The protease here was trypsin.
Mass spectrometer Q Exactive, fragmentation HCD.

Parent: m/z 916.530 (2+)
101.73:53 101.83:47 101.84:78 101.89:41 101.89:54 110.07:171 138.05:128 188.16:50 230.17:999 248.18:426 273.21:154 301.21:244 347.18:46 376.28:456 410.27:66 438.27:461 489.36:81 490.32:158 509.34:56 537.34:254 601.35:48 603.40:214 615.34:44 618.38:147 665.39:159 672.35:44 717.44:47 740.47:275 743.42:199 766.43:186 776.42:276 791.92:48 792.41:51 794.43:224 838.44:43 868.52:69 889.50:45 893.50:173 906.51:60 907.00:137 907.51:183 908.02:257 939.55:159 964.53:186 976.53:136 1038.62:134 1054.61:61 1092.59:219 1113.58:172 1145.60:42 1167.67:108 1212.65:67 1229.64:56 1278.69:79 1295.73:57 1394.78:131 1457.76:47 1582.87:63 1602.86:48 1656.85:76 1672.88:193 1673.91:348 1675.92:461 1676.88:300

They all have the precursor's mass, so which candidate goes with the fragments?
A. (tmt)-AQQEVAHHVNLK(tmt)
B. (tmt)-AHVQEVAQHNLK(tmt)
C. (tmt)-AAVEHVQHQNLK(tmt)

Answer: B
Matches (b and y ions) = 8 for A, 22 for B and 10 for C.

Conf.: firm, 99%
Interpreted peaks: 230.17: tag ion, 438.27: b2+, 376.28: y1+, 776.42: b5-H2O+, 740.47: y4+, 908.02: precursor-NH3++, 537.34: b3+, 301.21: b1+, 794.43: b5+, 1092.59: b8+, 603.40: y3+, 964.53: b7+, 766.43: y11++, 907.51: precursor-H2O++, 893.50: b6+, 110.07: imm(H), 939.55: y6+, 665.39: b4+, 273.21: a1+, 1038.62: y7+, 1394.78: y10+, 1167.67: y8+, 489.36: y2+, 1278.69: y9-NH3+, 868.52: y5+, 1212.65: b9-NH3+, 410.27: a2+, 1295.73: y9+, 509.34: a3+, 1229.64: b9+, 615.34: b9++, 672.35: b10++